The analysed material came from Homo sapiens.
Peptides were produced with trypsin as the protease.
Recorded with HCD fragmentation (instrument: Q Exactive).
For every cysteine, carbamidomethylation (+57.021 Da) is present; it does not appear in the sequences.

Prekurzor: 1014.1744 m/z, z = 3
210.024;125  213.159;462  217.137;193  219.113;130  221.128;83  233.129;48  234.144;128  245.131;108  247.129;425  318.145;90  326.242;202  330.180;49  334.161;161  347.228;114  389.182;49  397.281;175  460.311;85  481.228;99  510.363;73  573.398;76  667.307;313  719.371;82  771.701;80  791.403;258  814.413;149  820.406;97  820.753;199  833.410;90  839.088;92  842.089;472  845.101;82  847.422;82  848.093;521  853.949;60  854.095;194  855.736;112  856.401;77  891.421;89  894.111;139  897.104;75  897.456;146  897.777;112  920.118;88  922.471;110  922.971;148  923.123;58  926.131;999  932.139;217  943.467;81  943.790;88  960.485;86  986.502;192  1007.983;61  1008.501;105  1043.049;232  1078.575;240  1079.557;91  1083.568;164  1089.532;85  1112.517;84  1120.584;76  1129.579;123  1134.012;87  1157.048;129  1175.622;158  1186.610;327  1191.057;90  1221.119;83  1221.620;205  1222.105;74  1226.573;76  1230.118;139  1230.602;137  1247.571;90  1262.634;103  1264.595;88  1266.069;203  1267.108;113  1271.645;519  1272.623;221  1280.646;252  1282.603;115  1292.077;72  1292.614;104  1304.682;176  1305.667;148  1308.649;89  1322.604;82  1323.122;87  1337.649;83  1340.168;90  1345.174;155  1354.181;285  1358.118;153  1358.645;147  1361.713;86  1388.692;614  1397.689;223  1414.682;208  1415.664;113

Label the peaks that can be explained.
{"b(2)": 213.159, "y(2)": 247.129, "b(3)": 326.242, "y(3)": 334.161, "b(4)": 397.281, "y(4)": 481.228, "b(5)": 510.363, "b(14)²⁺": 853.949, "b(15)²⁺": 922.471, "b(15)²⁺ 13C": 922.971, "b(16)²⁺": 986.502, "precursor-NH3³⁺": 1008.501, "b(17)²⁺": 1043.049, "b(18)²⁺": 1078.575, "b(9)": 1083.568, "y(19)²⁺": 1112.517, "b(19)-NH3²⁺": 1120.584, "b(20)²⁺": 1186.610, "b(21)-H2O²⁺": 1221.119, "b(21)-NH3²⁺": 1221.620, "b(21)²⁺": 1230.118, "y(21)²⁺": 1266.069, "b(22)-H2O²⁺": 1271.645, "b(22)²⁺": 1280.646, "y(22)²⁺": 1322.604, "b(23)-H2O²⁺": 1345.174, "b(23)²⁺": 1354.181, "y(23)²⁺": 1358.118, "b(24)-H2O²⁺": 1388.692, "b(24)²⁺": 1397.689, "y(24)²⁺": 1414.682}

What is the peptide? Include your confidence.
VLLALFCHEPCRPLHQLATDSTFSLD (99%)

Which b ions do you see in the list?
b2, b3, b4, b5, b9, b14, b15, b16, b17, b18, b20, b21, b22, b23 and b24.

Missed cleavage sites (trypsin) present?
No missed cleavages.